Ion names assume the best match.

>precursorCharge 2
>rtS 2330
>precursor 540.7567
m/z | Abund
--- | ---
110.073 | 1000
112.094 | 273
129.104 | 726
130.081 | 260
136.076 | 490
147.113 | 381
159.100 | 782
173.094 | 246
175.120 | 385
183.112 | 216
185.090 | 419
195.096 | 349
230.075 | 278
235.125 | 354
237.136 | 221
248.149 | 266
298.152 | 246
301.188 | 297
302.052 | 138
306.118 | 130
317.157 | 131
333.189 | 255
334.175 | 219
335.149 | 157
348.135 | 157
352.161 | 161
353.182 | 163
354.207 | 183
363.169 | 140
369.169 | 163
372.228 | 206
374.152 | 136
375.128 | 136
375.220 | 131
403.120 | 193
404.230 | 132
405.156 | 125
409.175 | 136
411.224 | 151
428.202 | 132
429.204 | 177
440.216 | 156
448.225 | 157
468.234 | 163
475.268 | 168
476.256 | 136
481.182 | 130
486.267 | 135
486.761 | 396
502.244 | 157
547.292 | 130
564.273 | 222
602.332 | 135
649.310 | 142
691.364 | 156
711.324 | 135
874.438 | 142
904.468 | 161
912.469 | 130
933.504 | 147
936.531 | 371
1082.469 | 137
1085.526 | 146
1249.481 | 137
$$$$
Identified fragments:
  129.10 y1-H2O
  136.08 immonium Y
  147.11 y1
  230.08 b2
  333.19 y2
  404.23 y3
  475.27 y4
Best candidate: NDNYVAAWK
Confidence in the match: strong, 90%
Modifications: none | Mass error: -4.4 ppm | Intensity explained: 16% | Cleavages seen: 5 of 8 | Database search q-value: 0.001 | Taxon: Corynebacterium glutamicum | Order not shown by the fragments: N1-D2, N3-V5

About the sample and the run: organism=Corynebacterium glutamicum ATCC 13032. The study examines how the soil bacterium Corynebacterium glutamicum adjusts its proteome to iron limitation during growth in glucose minimal medium. Wild-type cells were grown with regular (36 µM) or low (1 µM) iron in biological triplicates, with technical replicates, and harvested in late exponential phase. They were analysed by shotgun nanoLC-MS/MS and SWATH-MS quantification. Recorded for this sample: strain: ATCC 13032; genotype: wild type; material: cells; medium: glucose minimal medium; time: late exponential phase; treatment: regular iron; dose: 36 µM iron. The protease used was trypsin. Measured on TripleTOF 6600.